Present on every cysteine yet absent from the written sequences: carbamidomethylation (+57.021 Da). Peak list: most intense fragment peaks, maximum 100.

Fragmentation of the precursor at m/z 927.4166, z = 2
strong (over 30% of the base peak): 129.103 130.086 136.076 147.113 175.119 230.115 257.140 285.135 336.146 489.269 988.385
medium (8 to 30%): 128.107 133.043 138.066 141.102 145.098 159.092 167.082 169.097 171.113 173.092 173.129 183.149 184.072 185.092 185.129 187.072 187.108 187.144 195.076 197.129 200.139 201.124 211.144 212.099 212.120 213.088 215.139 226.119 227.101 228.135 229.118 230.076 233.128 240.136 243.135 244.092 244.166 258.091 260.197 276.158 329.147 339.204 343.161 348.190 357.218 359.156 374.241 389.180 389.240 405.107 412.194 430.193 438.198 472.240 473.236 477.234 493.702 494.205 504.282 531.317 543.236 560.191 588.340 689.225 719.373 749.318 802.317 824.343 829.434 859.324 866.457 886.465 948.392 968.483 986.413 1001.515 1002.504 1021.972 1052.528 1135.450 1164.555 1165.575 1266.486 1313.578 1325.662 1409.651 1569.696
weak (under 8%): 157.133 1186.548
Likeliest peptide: HFCDELGEFMVDNLK [confident]
Mods: only the fixed ones
Formula: C81H120N20O26S2
Monoisotopic mass: 1852.8124 Da
Precursor mass error: +3.4 ppm
Protein: Putative phospholipase B-like 1 (Y37D8A.2, Q9XWV2)
Species: Caenorhabditis elegans
Measured neutral mass: 1852.819 Da
Peak assignments: y1 147.11 | y2 260.20 | y3 374.24 | y4 489.27 | y5 588.34 | y6 719.37 | y7 866.46 | y9 1052.53 | y10 1165.58 | y12 1409.65 | y13 1569.70 | b2 285.14 | b4 560.19 | b5 689.23 | b6 802.32 | b7 859.32 | b8 988.39 | b9 1135.45 | b10 1266.49 | y1-H2O 129.10 | y1-NH3 130.09 | y3-NH3 357.22 | y4-NH3 472.24 | a2 257.14 | int VDN 329.15 | int DNL 343.16 | int CDE 405.11 | imm. C(cam) 133.04

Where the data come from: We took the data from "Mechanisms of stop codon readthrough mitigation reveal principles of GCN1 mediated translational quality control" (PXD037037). The study covers Caenorhabditis elegans and Homo sapiens. The digest was prepared with trypsin. Setup: Q Exactive HF, HCD.